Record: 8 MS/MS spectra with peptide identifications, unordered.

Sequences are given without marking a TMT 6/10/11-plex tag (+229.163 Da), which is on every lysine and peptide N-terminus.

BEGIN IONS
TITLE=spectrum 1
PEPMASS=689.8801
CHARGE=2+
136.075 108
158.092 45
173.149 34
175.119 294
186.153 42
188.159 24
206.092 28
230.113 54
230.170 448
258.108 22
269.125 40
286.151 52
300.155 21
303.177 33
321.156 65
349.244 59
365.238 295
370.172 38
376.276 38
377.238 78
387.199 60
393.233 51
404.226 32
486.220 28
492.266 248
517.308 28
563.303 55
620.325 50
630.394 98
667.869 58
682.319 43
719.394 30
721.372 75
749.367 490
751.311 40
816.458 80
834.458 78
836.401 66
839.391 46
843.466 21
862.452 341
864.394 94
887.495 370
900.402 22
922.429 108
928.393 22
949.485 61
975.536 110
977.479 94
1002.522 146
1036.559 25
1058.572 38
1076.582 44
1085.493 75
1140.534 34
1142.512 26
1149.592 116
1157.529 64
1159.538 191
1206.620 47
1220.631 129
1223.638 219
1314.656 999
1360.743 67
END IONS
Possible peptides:
  FDAGELITQR (prob. 0.99)
Intensity explained: 49%; Backbone bonds with an ion: 9 of 9; Observed mass: 1377.746 Da
Ion assignments: y1 = 175.119; y2 = 303.177; y3 = 404.226; y4 = 517.308; y5 = 630.394; y7 = 816.458; y8 = 887.495; y9 = 1002.522; b1 = 377.238; b2 = 492.266; b3 = 563.303; b4 = 620.325; b5 = 749.367; b6 = 862.452; b7 = 975.536; b8 = 1076.582; y1-17 = 158.092; y2-17 = 286.151; y3-17 = 387.199; b8-18 = 1058.572; a1 = 349.244; a5 = 721.372; a6 = 834.458; internal AGE = 258.108; internal GEL = 300.155; intact tag = 230.170

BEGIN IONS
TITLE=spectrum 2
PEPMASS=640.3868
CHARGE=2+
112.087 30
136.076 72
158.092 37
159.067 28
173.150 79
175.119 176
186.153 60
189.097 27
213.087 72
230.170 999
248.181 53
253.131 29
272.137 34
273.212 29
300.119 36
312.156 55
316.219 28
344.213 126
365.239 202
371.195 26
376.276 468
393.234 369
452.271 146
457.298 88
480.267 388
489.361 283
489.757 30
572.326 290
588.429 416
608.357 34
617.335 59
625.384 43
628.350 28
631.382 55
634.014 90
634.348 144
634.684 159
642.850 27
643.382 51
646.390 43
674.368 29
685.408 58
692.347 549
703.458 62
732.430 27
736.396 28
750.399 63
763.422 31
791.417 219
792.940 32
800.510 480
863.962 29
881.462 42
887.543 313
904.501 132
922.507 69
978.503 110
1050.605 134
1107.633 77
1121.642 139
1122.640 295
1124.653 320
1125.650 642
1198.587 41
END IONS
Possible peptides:
  YSPDVLK (prob. 0.99)
Intensity explained: 57%; Backbone bonds with an ion: 6 of 6; Observed mass: 1278.759 Da
Ion assignments: y1 = 376.276; y2 = 489.361; y3 = 588.429; y4 = 703.458; y5 = 800.510; y6 = 887.543; b1 = 393.234; b2 = 480.267; b4 = 692.347; b5 = 791.417; b6 = 904.501; a1 = 365.239; a2 = 452.271; a5 = 763.422; precursor-18^2+ = 631.382; internal PD = 213.087; internal SPD = 300.119; internal PDV = 312.156; Y immonium = 136.076; intact tag = 230.170

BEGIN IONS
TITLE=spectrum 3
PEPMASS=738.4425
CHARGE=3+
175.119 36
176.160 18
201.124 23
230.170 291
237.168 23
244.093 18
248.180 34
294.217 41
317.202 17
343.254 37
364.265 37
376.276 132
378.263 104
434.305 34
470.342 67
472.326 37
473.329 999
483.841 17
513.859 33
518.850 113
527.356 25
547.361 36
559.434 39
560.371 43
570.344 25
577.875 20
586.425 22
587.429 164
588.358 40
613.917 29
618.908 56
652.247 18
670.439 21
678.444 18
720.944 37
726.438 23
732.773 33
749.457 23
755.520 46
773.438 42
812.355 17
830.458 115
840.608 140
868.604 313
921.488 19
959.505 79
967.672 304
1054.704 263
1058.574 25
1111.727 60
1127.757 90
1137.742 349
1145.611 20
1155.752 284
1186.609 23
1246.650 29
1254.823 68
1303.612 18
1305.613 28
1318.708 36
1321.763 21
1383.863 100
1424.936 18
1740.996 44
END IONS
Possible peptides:
  KPALVSTVEGGQDPK (prob. 0.99)
Intensity explained: 83%; Backbone bonds with an ion: 13 of 14; Observed mass: 2212.306 Da
Ion assignments: y1 = 376.276; y2 = 473.329; y2^2+ = 237.168; y3 = 588.358; y5 = 773.438; y6 = 830.458; y7 = 959.505; y8 = 1058.574; y10 = 1246.650; b1 = 587.429; b1^2+ = 294.217; b3 = 755.520; b3^2+ = 378.263; b4 = 868.604; b5 = 967.672; b6 = 1054.704; b7 = 1155.752; b8 = 1254.823; b9 = 1383.863; b10^2+ = 720.944; b11^2+ = 749.457; b13 = 1740.996; y3-18 = 570.344; b6-18^2+ = 518.850; b7-18 = 1137.742; b8-18^2+ = 618.908; a1 = 559.434; a4 = 840.608; a7 = 1127.757; precursor-17^3+ = 732.773; internal TV = 201.124; internal QD = 244.093; intact tag = 230.170

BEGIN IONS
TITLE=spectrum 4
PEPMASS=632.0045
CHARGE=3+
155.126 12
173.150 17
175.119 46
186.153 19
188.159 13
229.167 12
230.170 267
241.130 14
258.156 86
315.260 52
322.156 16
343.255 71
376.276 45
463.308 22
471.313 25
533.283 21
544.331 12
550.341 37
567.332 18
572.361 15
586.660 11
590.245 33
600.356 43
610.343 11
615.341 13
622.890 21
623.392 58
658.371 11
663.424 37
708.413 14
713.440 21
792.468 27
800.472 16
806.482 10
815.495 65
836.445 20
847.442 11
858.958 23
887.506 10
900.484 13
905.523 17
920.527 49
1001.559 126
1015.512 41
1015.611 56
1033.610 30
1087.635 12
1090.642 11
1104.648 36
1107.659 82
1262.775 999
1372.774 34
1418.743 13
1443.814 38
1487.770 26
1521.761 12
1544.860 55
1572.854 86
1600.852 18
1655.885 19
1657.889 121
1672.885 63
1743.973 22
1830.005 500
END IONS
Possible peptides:
  LEELDADKAEM(ox)R (prob. 0.90)
Intensity explained: 28%; Backbone bonds with an ion: 8 of 11; Observed mass: 1892.992 Da
Ion assignments: y1 = 175.119; y2 = 322.156; y7^2+ = 533.283; b1 = 343.255; b6 = 900.484; b7 = 1015.512; b8 = 1372.774; b9 = 1443.814; b10 = 1572.854; y2-64 = 258.156; y5-64 = 815.495; y7-64 = 1001.559; b11-64 = 1655.885; a1 = 315.260; a10 = 1544.860; intact tag = 230.170

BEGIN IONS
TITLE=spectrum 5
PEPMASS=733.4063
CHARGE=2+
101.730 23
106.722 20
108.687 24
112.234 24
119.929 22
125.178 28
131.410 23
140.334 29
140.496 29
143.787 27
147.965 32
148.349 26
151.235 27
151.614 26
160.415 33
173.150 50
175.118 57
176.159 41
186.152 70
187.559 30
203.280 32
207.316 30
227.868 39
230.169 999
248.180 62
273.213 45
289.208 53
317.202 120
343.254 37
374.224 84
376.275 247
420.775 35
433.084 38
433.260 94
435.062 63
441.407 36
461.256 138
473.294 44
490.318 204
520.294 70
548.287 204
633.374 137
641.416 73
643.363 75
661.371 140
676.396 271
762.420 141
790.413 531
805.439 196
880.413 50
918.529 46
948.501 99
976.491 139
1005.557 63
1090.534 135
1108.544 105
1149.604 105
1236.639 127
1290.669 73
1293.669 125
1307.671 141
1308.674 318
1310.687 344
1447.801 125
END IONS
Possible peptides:
  SGSSLEWNK (prob. 0.99)
Intensity explained: 63%; Backbone bonds with an ion: 8 of 8; Observed mass: 1464.798 Da
Ion assignments: y1 = 376.275; y2 = 490.318; y3 = 676.396; y4 = 805.439; y5 = 918.529; y6 = 1005.557; y8 = 1149.604; b1 = 317.202; b2 = 374.224; b3 = 461.256; b4 = 548.287; b5 = 661.371; b6 = 790.413; b7 = 976.491; b8 = 1090.534; y2-17 = 473.294; b5-18 = 643.363; a1 = 289.208; a3 = 433.260; a4 = 520.294; a5 = 633.374; a6 = 762.420; a7 = 948.501; intact tag = 230.169

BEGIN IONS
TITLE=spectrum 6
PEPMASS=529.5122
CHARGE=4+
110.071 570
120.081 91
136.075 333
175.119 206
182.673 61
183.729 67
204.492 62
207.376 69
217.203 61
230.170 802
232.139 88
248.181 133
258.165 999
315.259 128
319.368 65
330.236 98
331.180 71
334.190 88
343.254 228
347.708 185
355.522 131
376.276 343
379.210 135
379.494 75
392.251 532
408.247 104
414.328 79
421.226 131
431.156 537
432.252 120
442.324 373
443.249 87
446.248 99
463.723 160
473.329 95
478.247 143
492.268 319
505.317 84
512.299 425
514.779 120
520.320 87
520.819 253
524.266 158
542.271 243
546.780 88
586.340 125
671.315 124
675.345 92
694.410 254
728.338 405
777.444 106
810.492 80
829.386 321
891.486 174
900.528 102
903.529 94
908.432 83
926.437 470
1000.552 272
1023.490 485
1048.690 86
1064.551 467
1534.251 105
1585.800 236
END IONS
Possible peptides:
  LVHDM(ox)NHPPTGEYFGR (prob. 0.99)
Intensity explained: 49%; Backbone bonds with an ion: 14 of 15; Observed mass: 2114.020 Da
Ion assignments: y1 = 175.119; y2 = 232.139; y3 = 379.210; y4 = 542.271; y5 = 671.315; y6 = 728.338; y7 = 829.386; y8 = 926.437; y8^2+ = 463.723; y9 = 1023.490; b1 = 343.254; b2 = 442.324; b4 = 694.410; b4^2+ = 347.708; b5^2+ = 421.226; b6^2+ = 478.247; b7^2+ = 546.780; y4-18 = 524.266; y8-18 = 908.432; b5-64 = 777.444; b6-64 = 891.486; a1 = 315.259; a2 = 414.328; H immonium = 110.071; F immonium = 120.081; Y immonium = 136.075; intact tag = 230.170

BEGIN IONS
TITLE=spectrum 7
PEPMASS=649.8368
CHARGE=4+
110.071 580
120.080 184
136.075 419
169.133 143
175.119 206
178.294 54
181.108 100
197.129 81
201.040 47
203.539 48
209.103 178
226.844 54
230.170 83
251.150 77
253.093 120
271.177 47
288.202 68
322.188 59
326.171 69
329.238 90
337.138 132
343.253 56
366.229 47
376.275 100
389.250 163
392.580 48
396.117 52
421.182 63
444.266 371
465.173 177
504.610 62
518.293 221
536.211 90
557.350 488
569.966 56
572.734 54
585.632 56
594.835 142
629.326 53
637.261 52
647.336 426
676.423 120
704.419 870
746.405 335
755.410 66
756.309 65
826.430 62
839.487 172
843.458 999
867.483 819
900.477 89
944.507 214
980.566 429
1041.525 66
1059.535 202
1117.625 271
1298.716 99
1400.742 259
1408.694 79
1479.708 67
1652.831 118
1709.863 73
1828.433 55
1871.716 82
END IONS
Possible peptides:
  VDLFYLHAPDHDTPVEETLR (prob. 0.99)
Intensity explained: 86%; Backbone bonds with an ion: 18 of 19; Observed mass: 2595.318 Da
Ion assignments: y1 = 175.119; y2 = 288.202; y3 = 389.250; y4 = 518.293; y5 = 647.336; y6 = 746.405; y7 = 843.458; y8 = 944.507; y9 = 1059.535; y13 = 1479.708; b1 = 329.238; b2 = 444.266; b3 = 557.350; b4 = 704.419; b5 = 867.483; b6 = 980.566; b7 = 1117.625; b8^2+ = 594.835; b10 = 1400.742; b12 = 1652.831; y2-17 = 271.177; y5-18 = 629.326; y7-17 = 826.430; y9-18 = 1041.525; a4 = 676.423; a5 = 839.487; internal PV-28 = 169.133; internal HA-28 = 181.108; internal PV = 197.129; internal HA = 209.103; internal LH = 251.150; internal DH = 253.093; internal LHA = 322.188; internal PVE = 326.171; internal HAPD = 421.182; internal PDHD = 465.173; H immonium = 110.071; F immonium = 120.080; Y immonium = 136.075; intact tag = 230.170

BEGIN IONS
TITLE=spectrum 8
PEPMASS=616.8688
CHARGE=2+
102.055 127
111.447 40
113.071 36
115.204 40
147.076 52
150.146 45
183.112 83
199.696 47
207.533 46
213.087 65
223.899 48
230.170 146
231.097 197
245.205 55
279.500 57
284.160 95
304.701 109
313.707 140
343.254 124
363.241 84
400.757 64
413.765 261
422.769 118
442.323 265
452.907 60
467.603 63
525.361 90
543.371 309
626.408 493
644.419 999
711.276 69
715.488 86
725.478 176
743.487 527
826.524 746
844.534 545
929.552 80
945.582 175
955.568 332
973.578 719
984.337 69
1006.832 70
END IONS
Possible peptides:
  LVTTVTEIAG (prob. 0.99)
Intensity explained: 78%; Backbone bonds with an ion: 8 of 9; Observed mass: 1231.723 Da
Ion assignments: y2 = 147.076; b1 = 343.254; b2 = 442.323; b3 = 543.371; b4 = 644.419; b5 = 743.487; b6 = 844.534; b7 = 973.578; b3-18 = 525.361; b4-18 = 626.408; b5-18 = 725.478; b6-18 = 826.524; b7-18 = 955.568; a5 = 715.488; a7 = 945.582; internal TE-18 = 213.087; internal TE = 231.097; E immonium = 102.055; intact tag = 230.170

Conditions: The specimen is from Canis lupus familiaris. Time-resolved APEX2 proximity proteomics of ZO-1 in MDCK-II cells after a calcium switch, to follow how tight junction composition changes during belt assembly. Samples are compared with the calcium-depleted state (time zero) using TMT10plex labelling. The proteins had been digested by trypsin. Recorded on Orbitrap Fusion Lumos.